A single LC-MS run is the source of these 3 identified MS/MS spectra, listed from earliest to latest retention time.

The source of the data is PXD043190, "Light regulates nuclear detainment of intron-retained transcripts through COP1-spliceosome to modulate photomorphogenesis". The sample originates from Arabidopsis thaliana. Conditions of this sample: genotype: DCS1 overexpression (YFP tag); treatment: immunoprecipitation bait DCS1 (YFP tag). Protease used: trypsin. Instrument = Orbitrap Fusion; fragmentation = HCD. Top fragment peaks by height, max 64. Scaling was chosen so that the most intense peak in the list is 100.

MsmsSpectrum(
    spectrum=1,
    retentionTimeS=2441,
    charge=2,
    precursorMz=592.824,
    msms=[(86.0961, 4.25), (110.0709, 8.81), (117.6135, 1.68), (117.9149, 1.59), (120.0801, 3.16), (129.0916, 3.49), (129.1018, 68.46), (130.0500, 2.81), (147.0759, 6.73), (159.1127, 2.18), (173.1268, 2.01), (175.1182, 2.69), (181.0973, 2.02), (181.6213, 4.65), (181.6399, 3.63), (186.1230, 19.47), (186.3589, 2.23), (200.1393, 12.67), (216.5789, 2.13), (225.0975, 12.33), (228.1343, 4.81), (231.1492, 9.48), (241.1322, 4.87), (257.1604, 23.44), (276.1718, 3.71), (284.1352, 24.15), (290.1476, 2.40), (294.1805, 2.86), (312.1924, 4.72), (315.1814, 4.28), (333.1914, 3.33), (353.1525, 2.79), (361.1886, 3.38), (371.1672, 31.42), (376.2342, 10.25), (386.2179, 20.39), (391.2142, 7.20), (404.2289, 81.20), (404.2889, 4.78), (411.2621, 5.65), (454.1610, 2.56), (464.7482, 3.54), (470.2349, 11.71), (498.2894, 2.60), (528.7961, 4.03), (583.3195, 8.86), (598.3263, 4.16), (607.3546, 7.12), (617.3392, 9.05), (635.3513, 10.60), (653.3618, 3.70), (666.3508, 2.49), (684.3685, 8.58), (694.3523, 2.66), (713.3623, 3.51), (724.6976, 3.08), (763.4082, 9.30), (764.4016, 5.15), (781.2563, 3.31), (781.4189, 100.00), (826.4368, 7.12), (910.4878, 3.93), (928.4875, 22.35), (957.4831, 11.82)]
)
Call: AGKFPTLVSHQ (99%)
Calculated monoisotopic mass: 1183.6350 Da; Bonds covered: 9 of 10
Annotation: y7 = 781.4189 | b4 = 404.2289 | y3 = 371.1672 | y2 = 284.1352 | b3 = 257.1604 | y8 = 928.4875 | b4-H2O = 386.2179 | int. GK = 186.1230 | int. SH = 225.0975 | y4 = 470.2349 | int. PTLVSH = 635.3513 | a4 = 376.2342 | y7-H2O = 763.4082 | y5 = 583.3195 | H immonium = 110.0709 | y6 = 684.3685 | y7^2 = 391.2142 | y1 = 147.0759 | int. PTLV = 411.2621 | int. PTL = 312.1924 | L/I immonium = 86.0961 | y9^2 = 528.7961 | int. KF = 276.1718 | y8^2 = 464.7482 | int. GKF = 333.1914 | F immonium = 120.0801 | int. PTL-H2O = 294.1805 | y1-NH3 = 130.0500 | y3-H2O = 353.1525 | int. PTLVS = 498.2894 | y6-H2O = 666.3508

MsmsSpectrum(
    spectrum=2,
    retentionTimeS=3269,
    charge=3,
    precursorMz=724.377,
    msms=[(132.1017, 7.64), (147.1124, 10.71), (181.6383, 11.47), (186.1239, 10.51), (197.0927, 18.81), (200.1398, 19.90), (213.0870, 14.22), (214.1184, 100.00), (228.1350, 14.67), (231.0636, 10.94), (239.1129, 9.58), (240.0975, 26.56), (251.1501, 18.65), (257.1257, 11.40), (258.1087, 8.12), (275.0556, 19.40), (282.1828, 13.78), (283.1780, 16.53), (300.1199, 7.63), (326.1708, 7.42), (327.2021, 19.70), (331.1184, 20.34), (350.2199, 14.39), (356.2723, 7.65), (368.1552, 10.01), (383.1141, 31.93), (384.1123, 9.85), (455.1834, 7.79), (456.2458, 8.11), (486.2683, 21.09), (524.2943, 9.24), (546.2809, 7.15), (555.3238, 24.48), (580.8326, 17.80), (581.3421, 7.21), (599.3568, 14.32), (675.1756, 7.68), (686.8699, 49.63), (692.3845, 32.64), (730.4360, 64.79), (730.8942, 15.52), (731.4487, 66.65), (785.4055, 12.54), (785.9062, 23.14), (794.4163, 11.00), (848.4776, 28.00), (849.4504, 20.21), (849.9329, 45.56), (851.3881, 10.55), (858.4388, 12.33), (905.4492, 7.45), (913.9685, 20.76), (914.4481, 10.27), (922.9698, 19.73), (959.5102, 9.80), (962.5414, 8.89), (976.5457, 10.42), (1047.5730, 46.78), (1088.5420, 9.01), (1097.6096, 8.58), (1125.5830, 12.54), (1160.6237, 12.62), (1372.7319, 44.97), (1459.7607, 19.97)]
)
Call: VNIEQQSPDIAQGVHGHLTK (99%)
Calculated monoisotopic mass: 2170.1131 Da; Bonds covered: 13 of 19
Annotation: b2 = 214.1184 | y13^2 = 686.8699 | y10 = 1047.5730 | y16-NH3^2 = 849.9329 | y13 = 1372.7319 | y6 = 692.3845 | y8 = 848.4776 | int. EQ-H2O = 240.0975 | y5 = 555.3238 | y15-NH3^2 = 785.9062 | y17-H2O^2 = 913.9685 | y16-H2O^2 = 849.4504 | y14 = 1459.7607 | int. NI-CO = 200.1398 | y17^2 = 922.9698 | b3 = 327.2021 | b2-NH3 = 197.0927 | int. HL = 251.1501 | y11^2 = 580.8326 | int. NI = 228.1350 | int. PD = 213.0870 | y15-H2O^2 = 785.4055 | y16^2 = 858.4388 | int. QQ = 257.1257 | y15^2 = 794.4163 | y1 = 147.1124 | a2 = 186.1239 | y9 = 976.5457 | y17-NH3^2 = 914.4481 | y9-NH3 = 959.5102 | y10^2 = 524.2943 | int. EQ = 258.1087 | b4 = 456.2458 | int. SPD = 300.1199 | int. PDI = 326.1708

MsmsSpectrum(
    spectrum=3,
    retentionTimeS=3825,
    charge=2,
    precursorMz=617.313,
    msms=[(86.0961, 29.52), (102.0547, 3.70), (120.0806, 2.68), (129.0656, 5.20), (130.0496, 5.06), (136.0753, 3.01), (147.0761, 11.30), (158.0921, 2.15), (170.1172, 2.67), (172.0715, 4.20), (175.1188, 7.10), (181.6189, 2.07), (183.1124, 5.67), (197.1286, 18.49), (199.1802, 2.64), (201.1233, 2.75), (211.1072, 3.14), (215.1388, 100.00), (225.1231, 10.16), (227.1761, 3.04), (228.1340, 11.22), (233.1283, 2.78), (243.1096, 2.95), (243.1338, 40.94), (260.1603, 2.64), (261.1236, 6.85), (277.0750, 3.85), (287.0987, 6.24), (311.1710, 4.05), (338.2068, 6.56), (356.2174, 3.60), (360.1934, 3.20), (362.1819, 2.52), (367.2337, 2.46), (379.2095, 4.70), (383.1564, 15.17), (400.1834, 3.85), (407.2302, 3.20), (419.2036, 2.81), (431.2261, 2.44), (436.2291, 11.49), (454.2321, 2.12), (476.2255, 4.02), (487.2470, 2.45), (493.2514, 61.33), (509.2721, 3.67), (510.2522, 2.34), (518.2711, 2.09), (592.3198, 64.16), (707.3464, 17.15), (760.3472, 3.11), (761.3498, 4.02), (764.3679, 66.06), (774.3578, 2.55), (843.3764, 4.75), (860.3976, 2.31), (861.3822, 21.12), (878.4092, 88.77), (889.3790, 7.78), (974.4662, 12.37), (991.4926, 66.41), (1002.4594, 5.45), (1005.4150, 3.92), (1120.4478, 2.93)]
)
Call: EILNGDVGGGFR (99%)
Calculated monoisotopic mass: 1232.6149 Da; Bonds covered: 9 of 11
Annotation: a2 = 215.1388 | y9 = 878.4092 | y10 = 991.4926 | y8 = 764.3679 | y6 = 592.3198 | y5 = 493.2514 | b2 = 243.1338 | L/I immonium = 86.0961 | y9-NH3 = 861.3822 | y7 = 707.3464 | y10-NH3 = 974.4662 | y4 = 436.2291 | int. LN = 228.1340 | b2-H2O = 225.1231 | y1 = 175.1188 | b3-H2O = 338.2068 | int. NGD = 287.0987 | y3 = 379.2095 | int. NG = 172.0715 | y5-NH3 = 476.2255 | int. LNGD = 400.1834 | a1 = 102.0547 | b5-H2O = 509.2721 | b3 = 356.2174 | int. IL = 227.1761 | y4-NH3 = 419.2036 | F immonium = 120.0806 | int. IL-CO = 199.1802 | y3-NH3 = 362.1819 | y10-H2O^2 = 487.2470 | b5-NH3 = 510.2522 | y9-H2O = 860.3976 | y1-NH3 = 158.0921